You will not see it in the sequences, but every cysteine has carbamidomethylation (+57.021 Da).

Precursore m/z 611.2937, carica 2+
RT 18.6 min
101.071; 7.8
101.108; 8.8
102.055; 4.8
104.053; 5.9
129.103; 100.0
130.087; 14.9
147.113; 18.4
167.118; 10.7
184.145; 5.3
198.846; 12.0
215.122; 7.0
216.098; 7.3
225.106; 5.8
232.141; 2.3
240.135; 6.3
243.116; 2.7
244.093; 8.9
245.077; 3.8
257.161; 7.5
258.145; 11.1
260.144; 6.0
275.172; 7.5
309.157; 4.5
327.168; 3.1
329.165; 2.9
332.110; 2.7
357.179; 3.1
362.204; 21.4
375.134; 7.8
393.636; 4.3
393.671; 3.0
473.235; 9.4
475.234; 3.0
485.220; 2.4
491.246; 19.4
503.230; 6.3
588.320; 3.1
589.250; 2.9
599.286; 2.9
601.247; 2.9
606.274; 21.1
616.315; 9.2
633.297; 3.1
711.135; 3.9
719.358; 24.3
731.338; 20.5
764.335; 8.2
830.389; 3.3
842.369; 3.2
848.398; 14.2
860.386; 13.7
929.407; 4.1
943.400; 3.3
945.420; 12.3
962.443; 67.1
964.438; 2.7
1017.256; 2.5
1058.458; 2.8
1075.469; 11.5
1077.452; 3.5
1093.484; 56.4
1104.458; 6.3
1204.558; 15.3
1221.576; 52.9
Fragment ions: y1+ +K at 147.113; y2+ +Q at 275.172; y3+ +S at 362.204; y4+ +E at 491.246; y5+ +D at 606.274; y6+ +L at 719.358; y7+ +E at 848.398; y8+ +N at 962.443; y9+ +M at 1093.484; b2+ +KM at 260.144; b4+ +NE at 503.230; b5+ +L at 616.315; b6+ +D at 731.338; b7+ +E at 860.386; b9+ +SQ at 1075.469; y1-H2O+ at 129.103; y1-NH3+ at 130.087; y2-H2O+ at 257.161; y2-NH3+ at 258.145; y4-H2O+ at 473.235; y5-NH3+ at 589.250; y7-H2O+ at 830.389; y8-NH3+ at 945.420; b2-NH3+ at 243.116; b4-H2O+ at 485.220; b5-NH3+ at 599.286; b7-H2O+ at 842.369; b8-H2O+ at 929.407; a1+ at 101.108; a4+ at 475.234; a5+ at 588.320; prec+ at 1221.576; internal SQ at 216.098; internal NE at 244.093; internal DE at 245.077; internal DES at 332.110; internal NEL at 357.179; internal MNE at 375.134; Q immonium at 101.071; E immonium at 102.055; M immonium at 104.053
Plausible peptides:
  KMNELDESQK (99%)
Molecular formula: C49H84N14O20S | Calculated mass: 1220.5707 Da | Precursor mass error: +1.8 ppm | Share of listed intensity explained: 83% | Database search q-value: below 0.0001 | Measured neutral mass: 1220.573 Da | Residues whose order the peaks leave open: none

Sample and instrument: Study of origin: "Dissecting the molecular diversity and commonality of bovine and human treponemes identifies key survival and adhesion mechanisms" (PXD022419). The sample: organism: Treponema phagedenis; material: cell pellet. The peptides result from digestion with trypsin. Mass spectrometer: Q Exactive.